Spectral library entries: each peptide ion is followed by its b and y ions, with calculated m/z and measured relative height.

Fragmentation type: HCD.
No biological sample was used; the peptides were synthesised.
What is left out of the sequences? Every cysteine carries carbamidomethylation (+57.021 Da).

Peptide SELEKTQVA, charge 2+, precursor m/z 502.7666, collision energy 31
217.082|999 = b2
788.451|370 = y7
816.410|270 = b7
675.367|240 = y6
546.325|180 = y5
189.123|160 = y2
330.166|110 = b3
459.209|80 = b4
688.351|60 = b6
587.304|50 = b5
408.709|40 = b7(2+)
418.230|40 = y4
317.182|20 = y3
915.478|20 = b8

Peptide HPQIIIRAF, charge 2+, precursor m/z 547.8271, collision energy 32
957.588|999 = y8
732.477|799 = y6
860.535|709 = y7
479.298|699 = y8(2+)
235.119|589 = b2
619.393|350 = y5
465.288|190 = b8(2+)
506.309|130 = y4
166.086|90 = y1
393.224|60 = y3
429.769|50 = b7(2+)
237.123|30 = y2
589.346|30 = b5
363.178|20 = b3
430.771|20 = y7(2+)
476.262|20 = b4
702.430|10 = b6

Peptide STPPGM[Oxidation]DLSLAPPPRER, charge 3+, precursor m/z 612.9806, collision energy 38
175.119|999 = y1
376.214|870 = y6(2+)
751.421|741 = y6
568.333|725 = y10(2+)
776.401|370 = y14(2+)
654.368|306 = y5
727.875|306 = y13(2+)
511.791|290 = y9(2+)
411.733|258 = y7(2+)
625.846|258 = y11(2+)
822.458|210 = y7
327.688|177 = y5(2+)
468.275|145 = y8(2+)
189.087|129 = b2
286.140|81 = b3
304.162|81 = y2
557.315|81 = y4
699.364|81 = y12(2+)
935.542|81 = y8
824.927|64 = y15(2+)

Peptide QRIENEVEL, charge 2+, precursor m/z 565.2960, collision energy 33
770.379|999 = b6
869.448|330 = b7
998.490|150 = b8
132.102|140 = y1
641.337|140 = b5
385.693|110 = b6(2+)
527.294|80 = b4
261.145|40 = y2
285.167|30 = b2
321.172|30 = b5(2+)
398.251|10 = b3

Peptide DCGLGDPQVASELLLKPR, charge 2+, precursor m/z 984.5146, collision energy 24
675.909|999 = y12(2+)
1350.810|909 = y12
618.219|500 = b6
927.001|480 = y17(2+)
272.172|350 = y2
1026.631|270 = y9
333.086|240 = b3
400.267|240 = y3
761.933|180 = y14(2+)
846.986|180 = y16(2+)
1522.859|160 = y14
942.399|150 = b9
955.594|130 = y8
446.170|120 = b4
1568.762|120 = b15
276.065|100 = b2
1013.436|100 = b10
513.351|80 = y4
1125.699|80 = y10
733.422|70 = y13(2+)
503.192|60 = b5
626.435|60 = y5
818.475|60 = y15(2+)
1455.678|60 = b14
739.519|50 = y6
843.330|50 = b8
1465.837|50 = y13
1342.594|40 = b13
175.119|20 = y1
868.561|20 = y7
1100.468|20 = b11
1229.510|20 = b12
1253.758|20 = y11
627.382|10 = y11(2+)
1692.964|10 = y16
1696.857|10 = b16

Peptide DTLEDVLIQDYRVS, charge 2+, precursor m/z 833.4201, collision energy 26
767.368|999 = y6
880.452|999 = y7
993.536|959 = y8
673.304|565 = b6
786.388|464 = b7
1207.632|394 = y10
574.235|333 = b5
639.310|333 = y5
524.283|323 = y4
1092.605|212 = y9
1336.674|192 = y11
361.219|182 = y3
459.209|172 = b4
899.472|151 = b8
217.082|121 = b2
330.166|111 = b3
731.365|101 = b12(2+)
205.118|50 = y2
1461.722|50 = b12
725.383|40 = y12(2+)
1027.531|40 = b9
1449.758|40 = y12

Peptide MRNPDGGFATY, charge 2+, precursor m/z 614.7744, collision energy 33
182.081|999 = y1
283.129|989 = y2
946.420|769 = b9
875.383|749 = b8
728.314|569 = b7
614.271|410 = b5
336.150|280 = b6(2+)
402.192|180 = b3
438.195|180 = b8(2+)
1047.468|170 = b10
524.237|150 = b10(2+)
288.149|110 = b2
473.714|110 = b9(2+)
671.293|90 = b6
364.661|80 = b7(2+)
501.234|70 = y4
615.277|60 = y6
354.166|40 = y3
827.357|20 = y8
499.245|10 = b4

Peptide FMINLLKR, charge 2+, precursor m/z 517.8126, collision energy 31
756.509|999 = y6
643.425|679 = y5
279.116|370 = b2
378.758|250 = y6(2+)
444.278|230 = y7(2+)
529.382|170 = y4
887.549|170 = y7
416.298|140 = y3
175.119|130 = y1
303.214|60 = y2
322.216|40 = y5(2+)
392.200|30 = b3
506.243|30 = b4
619.327|20 = b5